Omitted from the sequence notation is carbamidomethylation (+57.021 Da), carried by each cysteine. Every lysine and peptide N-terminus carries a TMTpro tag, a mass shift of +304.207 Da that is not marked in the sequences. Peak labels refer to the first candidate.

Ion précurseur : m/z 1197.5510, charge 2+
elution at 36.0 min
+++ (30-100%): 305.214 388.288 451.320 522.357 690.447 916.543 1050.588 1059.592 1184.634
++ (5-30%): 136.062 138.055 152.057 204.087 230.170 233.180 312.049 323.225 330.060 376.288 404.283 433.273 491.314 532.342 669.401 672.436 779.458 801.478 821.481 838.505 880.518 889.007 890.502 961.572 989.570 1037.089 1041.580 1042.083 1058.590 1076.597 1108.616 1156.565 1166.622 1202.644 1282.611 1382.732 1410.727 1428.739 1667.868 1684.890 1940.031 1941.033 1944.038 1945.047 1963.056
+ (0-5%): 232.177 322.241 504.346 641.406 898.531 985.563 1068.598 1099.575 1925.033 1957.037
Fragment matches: 451.320 (y1), 522.357 (y2), 690.447 (y4), 916.543 (y6), 404.283 (b1), 491.314 (b2), 821.481 (b5), 504.346 (y2-H2O), 672.436 (y4-H2O), 801.478 (y5-H2O), 898.531 (y6-H2O), 985.563 (y7-H3PO4), 890.502 (b6-H3PO4), 989.570 (b7-H3PO4), 1156.565 (b8-H3PO4), 376.288 (a1), 305.214 (cleaved tag)
Candidate peptides:
* VSSSRS[Phospho]VS[Phospho]GS[Phospho]PEPAAK (0.85)
PTMs: phosphorylation on S6, phosphorylation on S8 and phosphorylation on S10
Explained intensity: 44%
Cleavages seen: 7 of 15
Protein match: Serine/arginine repetitive matrix protein 1 (Srrm1, Q52KI8)
Protein positions: 788-803
Observed mass: 2393.087 Da

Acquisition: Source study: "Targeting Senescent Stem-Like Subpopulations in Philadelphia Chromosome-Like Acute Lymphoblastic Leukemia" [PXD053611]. The sample was prepared from Mus musculus. Cells were lysed, digested, desalted and labelled with TMT16, then pooled. The pool was separated by high-pH HPLC into 40 fractions concatenated to 20. Phosphopeptides were enriched with TiO2 and analysed on a Q Exactive HF. Recorded for this sample: run type: fraction series; material: leukemia cells from xenograft; health: CRLF2-rearranged Ph-like B-cell acute lymphoblastic leukemia; treatment: ruxolitinib in vivo; extract: TiO2 phosphopeptide enrichment; mixed channels: ruxolitinib 0, 3, 7, 28, 56 days in two xenograft models; fraction: 16. Cleavage enzyme: trypsin. How were the spectra acquired? On Q Exactive HF, using HCD.